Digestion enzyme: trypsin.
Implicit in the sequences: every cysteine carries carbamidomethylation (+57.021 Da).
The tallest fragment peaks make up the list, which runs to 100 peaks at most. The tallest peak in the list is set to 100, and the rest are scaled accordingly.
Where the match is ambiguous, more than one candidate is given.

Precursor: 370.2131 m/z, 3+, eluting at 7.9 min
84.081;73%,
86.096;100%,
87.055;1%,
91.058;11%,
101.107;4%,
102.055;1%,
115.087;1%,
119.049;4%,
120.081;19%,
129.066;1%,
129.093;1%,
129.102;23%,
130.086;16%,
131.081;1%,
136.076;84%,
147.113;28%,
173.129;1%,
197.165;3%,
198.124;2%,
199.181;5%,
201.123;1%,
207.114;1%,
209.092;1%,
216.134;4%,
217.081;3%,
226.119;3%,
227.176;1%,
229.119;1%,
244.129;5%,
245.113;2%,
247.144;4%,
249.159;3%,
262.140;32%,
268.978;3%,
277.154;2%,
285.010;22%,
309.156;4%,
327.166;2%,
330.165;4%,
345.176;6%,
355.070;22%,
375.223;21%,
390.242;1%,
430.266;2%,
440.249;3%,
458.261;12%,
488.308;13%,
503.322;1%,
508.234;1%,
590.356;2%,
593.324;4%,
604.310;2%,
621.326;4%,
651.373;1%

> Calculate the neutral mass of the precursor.
1107.617 Da, which is the difference m/z − 1.00728 multiplied by 3.

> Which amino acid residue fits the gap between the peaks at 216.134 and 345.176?
The match is glutamate (E): gap 129.042, residue mass 129.043.

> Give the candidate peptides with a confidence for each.
KSELYLLDK
Probability correct: 0.99
Lower-ranked matches: none

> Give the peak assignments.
{"imm(K-NH3)": 84.081, "imm(L/I)": 86.096, "a(1)": 101.107, "imm(E)": 102.055, "y(1)-H2O": 129.102, "y(1)-NH3": 130.086, "imm(Y)": 136.076, "y(1)": 147.113, "b(2)-H2O": 198.124, "internal LL-CO": 199.181, "internal LD-CO": 201.123, "b(2)": 216.134, "internal SE": 217.081, "internal LL": 227.176, "internal LD": 229.119, "y(2)-H2O": 244.129, "y(2)-NH3": 245.113, "internal LY-CO": 249.159, "y(2)": 262.140, "internal LY": 277.154, "b(3)-H2O": 327.166, "internal SEL": 330.165, "b(3)": 345.176, "y(3)": 375.223, "a(4)": 430.266, "b(4)-H2O": 440.249, "b(4)": 458.261, "y(4)": 488.308, "internal LYLL": 503.322, "b(5)": 621.326, "y(5)": 651.373}